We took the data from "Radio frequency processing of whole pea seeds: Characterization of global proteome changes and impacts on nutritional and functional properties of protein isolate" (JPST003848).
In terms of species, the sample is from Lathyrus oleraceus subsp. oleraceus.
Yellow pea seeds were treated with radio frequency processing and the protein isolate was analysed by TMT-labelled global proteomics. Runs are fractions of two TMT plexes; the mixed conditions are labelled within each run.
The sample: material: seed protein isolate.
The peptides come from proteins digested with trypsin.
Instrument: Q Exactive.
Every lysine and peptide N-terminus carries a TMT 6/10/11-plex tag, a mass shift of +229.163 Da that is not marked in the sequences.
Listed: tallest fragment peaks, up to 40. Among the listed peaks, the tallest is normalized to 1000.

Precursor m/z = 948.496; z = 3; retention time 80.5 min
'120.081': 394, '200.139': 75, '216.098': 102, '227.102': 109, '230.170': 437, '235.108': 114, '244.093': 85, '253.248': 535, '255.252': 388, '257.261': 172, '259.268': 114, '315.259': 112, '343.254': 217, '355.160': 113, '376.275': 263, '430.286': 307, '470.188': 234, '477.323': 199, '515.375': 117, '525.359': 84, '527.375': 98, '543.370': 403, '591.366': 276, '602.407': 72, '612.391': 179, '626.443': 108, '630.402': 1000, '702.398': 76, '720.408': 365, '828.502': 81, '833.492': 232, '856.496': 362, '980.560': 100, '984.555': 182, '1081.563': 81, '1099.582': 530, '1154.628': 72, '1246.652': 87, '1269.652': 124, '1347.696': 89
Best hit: ISISPEQDFTNIDSSFIENTK
Chance of being right: 99%
Theoretical neutral mass: 2842.4642 Da | Bond coverage: 17 of 20 | Organism: Pisum sativum | Precursor neutral mass: 2842.466 Da
Peak annotations: Imm-F (120.081), internal TN (216.098), internal PE (227.102), tag ion (230.170), internal SF (235.108), internal QD (244.093), a(1) (315.259), b(1) (343.254), internal PEQ (355.160), y(1) (376.275), b(2) (430.286), internal PEQD (470.188), y(2) (477.323), a(3) (515.375), b(3)-H2O (525.359), b(3) (543.370), y(3) (591.366), a(4) (602.407), b(4)-H2O (612.391), b(4) (630.402), y(4)-H2O (702.398), y(4) (720.408), a(6) (828.502), y(5) (833.492), b(6) (856.496), y(6) (980.560), b(7) (984.555), b(8)-H2O (1081.563), b(8) (1099.582), y(8) (1154.628), b(9) (1246.652), y(9) (1269.652), b(10) (1347.696)